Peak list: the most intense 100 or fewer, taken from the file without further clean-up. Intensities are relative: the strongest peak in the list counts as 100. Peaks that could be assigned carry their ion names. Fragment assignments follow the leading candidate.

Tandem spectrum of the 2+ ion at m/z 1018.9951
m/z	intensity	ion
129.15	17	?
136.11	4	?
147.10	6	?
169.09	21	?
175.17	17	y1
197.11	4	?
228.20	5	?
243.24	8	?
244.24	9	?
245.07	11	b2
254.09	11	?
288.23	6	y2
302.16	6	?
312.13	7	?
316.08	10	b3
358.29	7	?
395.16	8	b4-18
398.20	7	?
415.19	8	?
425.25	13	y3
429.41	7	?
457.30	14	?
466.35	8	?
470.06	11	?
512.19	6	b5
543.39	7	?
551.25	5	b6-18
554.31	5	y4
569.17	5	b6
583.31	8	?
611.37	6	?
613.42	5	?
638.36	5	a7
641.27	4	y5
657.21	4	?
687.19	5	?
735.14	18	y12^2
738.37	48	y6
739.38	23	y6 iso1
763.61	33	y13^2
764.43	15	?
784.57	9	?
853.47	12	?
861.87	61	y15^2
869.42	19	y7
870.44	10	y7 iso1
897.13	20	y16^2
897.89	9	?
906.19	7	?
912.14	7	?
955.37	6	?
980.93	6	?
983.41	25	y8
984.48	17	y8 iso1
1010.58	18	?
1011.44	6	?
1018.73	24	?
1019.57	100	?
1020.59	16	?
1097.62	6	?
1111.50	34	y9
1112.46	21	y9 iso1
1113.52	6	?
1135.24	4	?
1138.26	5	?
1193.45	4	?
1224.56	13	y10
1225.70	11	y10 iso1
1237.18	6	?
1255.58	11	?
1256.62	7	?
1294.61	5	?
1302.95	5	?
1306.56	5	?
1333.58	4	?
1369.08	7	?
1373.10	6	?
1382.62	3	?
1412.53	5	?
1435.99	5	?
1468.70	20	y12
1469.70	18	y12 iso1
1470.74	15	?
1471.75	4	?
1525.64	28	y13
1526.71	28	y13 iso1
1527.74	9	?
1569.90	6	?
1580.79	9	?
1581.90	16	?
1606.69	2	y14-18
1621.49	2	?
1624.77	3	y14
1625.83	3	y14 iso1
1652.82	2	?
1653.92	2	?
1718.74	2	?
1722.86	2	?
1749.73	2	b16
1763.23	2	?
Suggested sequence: EDAPVGPFLQNMPSEHIR [0.99]
Modified residues: none
Intensity explained: 48%
Cleavages seen: 15 of 17
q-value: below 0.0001
Residues whose order the peaks leave open: E1-D2, P7-F8

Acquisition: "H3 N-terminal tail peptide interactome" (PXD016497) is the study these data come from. The sample was prepared from Xenopus laevis. Conditions of this sample: material: egg extract; extract: biotinylated H3.3 N-terminal tail peptide pull-down, streptavidin beads. Digestion: trypsin. Instrument: Orbitrap Fusion (fragmentation by HCD). Fragment masses are of low resolution, good to about 0.5 m/z.